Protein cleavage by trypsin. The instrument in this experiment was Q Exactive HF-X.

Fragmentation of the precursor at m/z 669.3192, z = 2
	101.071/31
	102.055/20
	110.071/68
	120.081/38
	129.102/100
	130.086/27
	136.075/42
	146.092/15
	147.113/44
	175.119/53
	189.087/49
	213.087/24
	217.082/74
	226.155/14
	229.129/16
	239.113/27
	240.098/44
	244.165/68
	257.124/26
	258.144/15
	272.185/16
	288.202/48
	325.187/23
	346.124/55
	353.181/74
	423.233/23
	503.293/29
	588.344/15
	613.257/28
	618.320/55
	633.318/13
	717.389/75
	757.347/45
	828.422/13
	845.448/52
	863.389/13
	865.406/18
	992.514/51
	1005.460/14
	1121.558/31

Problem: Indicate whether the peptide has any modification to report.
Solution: No modifications to list.

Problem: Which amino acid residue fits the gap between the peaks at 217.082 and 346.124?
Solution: They sit 129.042 apart, and that matches glutamate (E) (residue mass 129.043).

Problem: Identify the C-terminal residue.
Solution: R, arginine.

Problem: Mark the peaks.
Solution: 175.119 y1; 503.293 y4; 618.320 y5; 717.389 y6; 845.448 y7; 992.514 y8; 1121.558 y9; 217.082 b2; 346.124 b3; 828.422 y7-NH3; 189.087 a2; 101.071 immonium Q; 102.055 immonium E; 120.081 immonium F

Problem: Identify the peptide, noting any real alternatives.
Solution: SEEFQVDEAKR (prob. 0.99)

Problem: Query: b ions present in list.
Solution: b2 and b3.

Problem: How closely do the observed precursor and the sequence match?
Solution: m/z (calc) = 669.3202; error = -1.5 ppm.

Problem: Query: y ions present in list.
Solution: y1, y4, y5, y6, y7, y8 and y9.